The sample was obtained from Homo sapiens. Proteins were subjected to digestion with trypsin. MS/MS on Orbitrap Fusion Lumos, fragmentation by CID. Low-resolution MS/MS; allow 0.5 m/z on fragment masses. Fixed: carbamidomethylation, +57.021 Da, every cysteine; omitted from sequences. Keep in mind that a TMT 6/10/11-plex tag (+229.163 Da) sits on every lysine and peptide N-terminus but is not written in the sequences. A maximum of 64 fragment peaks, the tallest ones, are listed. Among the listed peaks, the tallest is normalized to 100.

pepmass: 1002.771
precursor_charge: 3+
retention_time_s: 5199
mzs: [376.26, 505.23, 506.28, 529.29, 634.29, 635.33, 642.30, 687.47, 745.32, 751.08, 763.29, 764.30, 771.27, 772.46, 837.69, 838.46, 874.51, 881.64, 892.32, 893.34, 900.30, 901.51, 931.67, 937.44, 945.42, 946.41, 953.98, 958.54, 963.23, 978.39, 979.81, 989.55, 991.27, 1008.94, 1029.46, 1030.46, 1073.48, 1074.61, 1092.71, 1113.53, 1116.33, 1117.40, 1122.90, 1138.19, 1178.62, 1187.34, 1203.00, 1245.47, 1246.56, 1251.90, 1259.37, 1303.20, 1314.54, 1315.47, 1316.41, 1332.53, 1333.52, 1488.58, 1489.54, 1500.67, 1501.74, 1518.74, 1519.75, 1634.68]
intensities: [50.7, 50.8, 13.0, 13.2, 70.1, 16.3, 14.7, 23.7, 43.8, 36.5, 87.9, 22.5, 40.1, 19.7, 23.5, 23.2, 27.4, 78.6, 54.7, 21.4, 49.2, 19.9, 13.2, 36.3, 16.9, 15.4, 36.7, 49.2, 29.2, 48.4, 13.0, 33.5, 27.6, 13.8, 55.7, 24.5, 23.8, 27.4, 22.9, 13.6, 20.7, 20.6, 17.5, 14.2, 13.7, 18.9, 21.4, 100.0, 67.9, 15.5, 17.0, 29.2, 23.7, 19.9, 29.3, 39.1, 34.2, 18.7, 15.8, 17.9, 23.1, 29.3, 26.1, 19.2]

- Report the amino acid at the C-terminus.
  Lysine, symbol K.

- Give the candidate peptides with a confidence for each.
  LADLEEESESWDNS[Phospho]EAEEEEK 0.98

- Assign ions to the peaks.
  376.26 y1, 505.23 y2, 506.28 y2 iso1, 529.29 b3, 634.29 y3, 635.33 y3 iso1, 642.30 b4, 687.47 y9(2+), 763.29 y4, 764.30 y4 iso1, 771.27 b5, 772.46 b5 iso1, 837.69 y11(2+), 874.51 b13(2+), 881.64 y12(2+), 892.32 y5, 893.34 y5 iso1, 900.30 b6, 963.23 y6, 989.55 y14(2+), 1008.94 b16-H3PO4(2+), 1029.46 b7, 1030.46 b7 iso1, 1073.48 b17-H3PO4(2+), 1113.53 b17-H2O(2+), 1116.33 b8, 1122.90 b17(2+), 1138.19 b18-H3PO4(2+), 1187.34 b18(2+), 1245.47 b9, 1246.56 b9 iso1, 1251.90 b19(2+), 1259.37 y8, 1314.54 b10-H2O, 1315.47 b10-H2O iso1, 1316.41 b20(2+), 1332.53 b10 or y20(2+), 1488.58 y10, 1489.54 y10 iso1, 1518.74 b11, 1519.75 b11 iso1

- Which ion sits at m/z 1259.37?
  That peak, m/z 1259.37, is y8: the last 8 residues (SEAEEEEK), charge 1+.